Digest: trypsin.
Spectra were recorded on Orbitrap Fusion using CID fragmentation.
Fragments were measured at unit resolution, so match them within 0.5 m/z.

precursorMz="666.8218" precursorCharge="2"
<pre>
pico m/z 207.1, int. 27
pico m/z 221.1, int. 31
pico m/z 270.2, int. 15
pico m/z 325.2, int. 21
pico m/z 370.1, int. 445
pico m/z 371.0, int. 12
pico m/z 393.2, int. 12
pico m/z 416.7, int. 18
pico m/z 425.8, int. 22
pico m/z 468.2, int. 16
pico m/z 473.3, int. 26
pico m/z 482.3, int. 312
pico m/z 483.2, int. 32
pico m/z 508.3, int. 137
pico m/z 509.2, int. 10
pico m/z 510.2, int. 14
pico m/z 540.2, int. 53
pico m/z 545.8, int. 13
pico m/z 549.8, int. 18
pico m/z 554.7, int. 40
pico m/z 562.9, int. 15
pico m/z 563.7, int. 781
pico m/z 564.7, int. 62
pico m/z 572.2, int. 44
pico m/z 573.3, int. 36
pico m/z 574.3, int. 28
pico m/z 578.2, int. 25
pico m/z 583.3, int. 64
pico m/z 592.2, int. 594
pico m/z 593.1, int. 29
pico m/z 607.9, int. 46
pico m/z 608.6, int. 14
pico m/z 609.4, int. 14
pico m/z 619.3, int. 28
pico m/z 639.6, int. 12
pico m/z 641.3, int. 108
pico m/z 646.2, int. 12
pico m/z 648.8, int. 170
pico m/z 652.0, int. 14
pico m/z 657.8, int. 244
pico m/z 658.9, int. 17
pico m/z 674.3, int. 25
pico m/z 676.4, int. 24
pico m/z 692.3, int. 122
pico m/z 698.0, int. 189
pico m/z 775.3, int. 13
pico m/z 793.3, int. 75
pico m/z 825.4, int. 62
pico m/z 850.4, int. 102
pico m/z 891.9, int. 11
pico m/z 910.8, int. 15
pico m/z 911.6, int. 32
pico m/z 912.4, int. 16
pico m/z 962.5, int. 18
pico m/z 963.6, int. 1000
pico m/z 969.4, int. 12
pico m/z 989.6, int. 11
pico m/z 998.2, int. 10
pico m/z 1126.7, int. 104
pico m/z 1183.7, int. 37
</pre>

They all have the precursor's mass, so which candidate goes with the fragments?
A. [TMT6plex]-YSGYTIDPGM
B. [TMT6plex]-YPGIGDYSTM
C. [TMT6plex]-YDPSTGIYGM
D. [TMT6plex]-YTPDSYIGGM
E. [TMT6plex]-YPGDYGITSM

Select C ([TMT6plex]-YDPSTGIYGM).

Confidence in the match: 0.99
Peak labels: 963.6 b7+, 370.1 y3+, 657.8 precursor-H2O++, 508.3 b2+, 692.3 b4+, 641.3 y6+, 1126.7 b8+, 850.4 b6+, 793.3 b5+, 825.4 y8+, 540.2 y5+, 1183.7 b9+, 483.2 y4+, 207.1 y2+, 674.3 b4-H2O+, 371.0 y3+ isotope, 509.2 b2+ isotope